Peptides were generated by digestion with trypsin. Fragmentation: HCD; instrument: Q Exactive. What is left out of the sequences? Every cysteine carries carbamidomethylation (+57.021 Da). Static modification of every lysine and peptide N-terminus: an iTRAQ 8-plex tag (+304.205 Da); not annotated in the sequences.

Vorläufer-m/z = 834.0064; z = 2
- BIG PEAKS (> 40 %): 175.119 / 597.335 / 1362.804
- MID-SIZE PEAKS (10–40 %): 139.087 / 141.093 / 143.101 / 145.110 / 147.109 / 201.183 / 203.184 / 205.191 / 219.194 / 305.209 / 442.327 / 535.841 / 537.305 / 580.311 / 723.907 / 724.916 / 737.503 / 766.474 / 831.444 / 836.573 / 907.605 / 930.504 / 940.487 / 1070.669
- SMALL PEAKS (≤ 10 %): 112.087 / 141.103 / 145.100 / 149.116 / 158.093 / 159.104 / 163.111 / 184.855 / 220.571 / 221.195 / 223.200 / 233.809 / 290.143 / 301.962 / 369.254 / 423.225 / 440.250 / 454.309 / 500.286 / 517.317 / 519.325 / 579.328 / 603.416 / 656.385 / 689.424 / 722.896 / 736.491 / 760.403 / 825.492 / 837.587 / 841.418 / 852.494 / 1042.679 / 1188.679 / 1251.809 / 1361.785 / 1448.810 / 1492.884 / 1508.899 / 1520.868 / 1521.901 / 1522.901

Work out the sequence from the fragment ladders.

Since the precursor at m/z 834.0064 has charge 2+, its neutral mass is 1665.998 Da.

We read the y series from the C-terminus, starting from water plus a proton (19.018):
y1 175.119: +156.101 = R
y2 290.143: +115.024 = D
y4 500.286: +210.143 = maybe L/I + P; order not shown
y5 597.335: +97.049 = P
y6 760.403: +163.068 = Y
y7 831.444: +71.041 = A
y8 930.504: +99.060 = V
Whole peptide (MH+) minus the last y ion: 736.50 = K(+304.21) with the terminal +304.21

Stepping through the b ions from the N-terminus, beginning from a proton (1.007):
b1 737.503: +736.496 = K(+304.21) with the terminal +304.21
b2 836.573: +99.070 = V
b3 907.605: +71.032 = A
b4 1070.669: +163.064 = Y
b ion 1492.884: +422.215 = residues not identified by this step
The last b ion falls 156.11 short of MH+ minus water, which corresponds to R

So far the sequence reads KVAYP[210.143 Da]DR, with masses in place of the unread parts.

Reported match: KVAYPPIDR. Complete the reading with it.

PI accounts for the 210.143 gap (calc. 210.137).
Whole peptide: calculated 1666.003 Da, measured 1665.998.

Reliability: almost certain, 99%
Matched peaks:
R-NH3 immonium 112.087
y1-NH3 158.093
y1 175.119
y2 290.143
intact tag 305.209
y4 500.286
b4++ 535.841
y5-H2O 579.328
y5-NH3 580.311
y5 597.335
b7++ 689.424
b1 737.503
y6 760.403
prec-NH3++ 825.492
y7 831.444
b2 836.573
b3 907.605
y8 930.504
a4 1042.679
b4 1070.669
b8 1492.884